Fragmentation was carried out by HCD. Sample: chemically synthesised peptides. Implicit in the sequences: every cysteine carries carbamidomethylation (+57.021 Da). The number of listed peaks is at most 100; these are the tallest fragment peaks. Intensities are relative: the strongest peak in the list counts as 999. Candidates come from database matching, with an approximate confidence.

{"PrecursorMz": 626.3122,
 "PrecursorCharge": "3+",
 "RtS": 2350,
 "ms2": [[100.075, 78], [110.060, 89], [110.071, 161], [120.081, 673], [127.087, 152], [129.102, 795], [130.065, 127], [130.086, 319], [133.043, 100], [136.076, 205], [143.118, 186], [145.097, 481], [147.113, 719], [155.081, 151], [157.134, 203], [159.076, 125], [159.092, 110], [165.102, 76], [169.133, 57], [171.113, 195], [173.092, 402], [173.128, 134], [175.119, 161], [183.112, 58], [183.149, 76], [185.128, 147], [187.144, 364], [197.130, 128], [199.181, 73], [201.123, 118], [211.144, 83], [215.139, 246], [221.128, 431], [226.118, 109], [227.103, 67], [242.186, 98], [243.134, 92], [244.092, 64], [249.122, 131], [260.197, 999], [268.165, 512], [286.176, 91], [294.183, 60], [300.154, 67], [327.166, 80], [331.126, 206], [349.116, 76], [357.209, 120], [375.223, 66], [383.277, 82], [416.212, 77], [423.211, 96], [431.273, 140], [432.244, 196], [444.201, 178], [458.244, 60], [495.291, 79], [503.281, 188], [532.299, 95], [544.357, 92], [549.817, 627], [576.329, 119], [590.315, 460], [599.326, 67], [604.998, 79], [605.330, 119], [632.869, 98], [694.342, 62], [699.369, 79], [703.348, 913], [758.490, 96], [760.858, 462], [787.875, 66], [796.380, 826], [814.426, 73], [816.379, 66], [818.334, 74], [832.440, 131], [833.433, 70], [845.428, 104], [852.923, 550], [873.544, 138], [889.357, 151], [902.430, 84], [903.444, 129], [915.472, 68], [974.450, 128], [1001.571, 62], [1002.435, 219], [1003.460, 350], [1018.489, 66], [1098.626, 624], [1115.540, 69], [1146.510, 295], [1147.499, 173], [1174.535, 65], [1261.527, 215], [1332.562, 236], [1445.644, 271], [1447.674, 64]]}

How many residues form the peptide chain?
17 residues.

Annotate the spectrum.
147.113 (y1); 260.197 (y2); 375.223 (y3); 432.244 (y4); 503.281 (y5); 590.315 (y6); 832.440 (y8); 703.348 (y12 2+); 760.858 (y13 2+); 796.380 (y14 2+); 852.923 (y15 2+); 903.444 (y16 2+); 173.092 (b2); 286.176 (b3); 357.209 (b4); 1174.535 (b10); 129.102 (y1-H2O); 130.086 (y1-NH3); 242.186 (y2-H2O); 814.426 (y8-H2O); 694.342 (y12-H2O 2+); 787.875 (y14-NH3 2+); 155.081 (b2-H2O); 268.165 (b3-H2O); 145.097 (a2); 157.134 (int(LA-CO)); 159.076 (int(SA)); 173.128 (int(LS-CO)); 183.112 (int(LS-H2O)); 185.128 (int(LA)); 187.144 (int(TL-CO)); 197.130 (int(TL-H2O)); 201.123 (int(LS)); 215.139 (int(TL)); 243.134 (int(EL)); 244.092 (int(AGD)); 300.154 (int(LAD)); 331.126 (int(SAGD)); 133.043 (Imm-C(cam)); 159.092 (Imm-W)

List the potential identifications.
{"ATLADARCWELSAGDIK": "99%"}